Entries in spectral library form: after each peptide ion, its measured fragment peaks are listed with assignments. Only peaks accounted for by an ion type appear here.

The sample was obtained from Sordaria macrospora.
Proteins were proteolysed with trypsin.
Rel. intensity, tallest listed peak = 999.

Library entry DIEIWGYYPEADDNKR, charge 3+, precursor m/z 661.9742
159.091 (118) (imm(W))
175.119 (90) (y1)
201.123 (621) (a2)
229.118 (264) (b2)
244.109 (101) (int(WG))
358.160 (255) (b3)
407.171 (157) (int(WGY))
417.255 (53) (y3)
471.246 (32) (b4)
472.724 (280) (y8^2+)
532.284 (69) (y4)
554.255 (85) (y9^2+)
647.305 (42) (y5)
664.302 (56) (y11^2+)
718.350 (108) (y6)
748.825 (32) (y12-NH3^2+)
757.341 (69) (y12^2+)
927.409 (30) (y8-NH3)
944.442 (999) (y8)
1107.510 (244) (y9)
1270.563 (57) (y10)
1327.596 (158) (y11)
Conf.: confident

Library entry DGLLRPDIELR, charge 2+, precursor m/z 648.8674
158.093 (38) (y1-NH3)
175.119 (207) (y1)
258.146 (44) (a3)
271.176 (69) (y2-NH3)
286.140 (117) (b3)
288.203 (601) (y2)
440.298 (38) (int(GLLR))
530.331 (294) (y4)
555.325 (71) (b5)
591.355 (999) (y10^2+)
639.865 (83) (p-H2O^2+)
640.355 (82) (p-NH3^2+)
652.375 (88) (b6)
742.411 (298) (y6)
767.405 (314) (b7)
881.486 (74) (y7-NH3)
981.536 (88) (a9)
994.563 (58) (y8-NH3)
1009.532 (536) (b9)
1122.624 (97) (b10)
Conf.: confident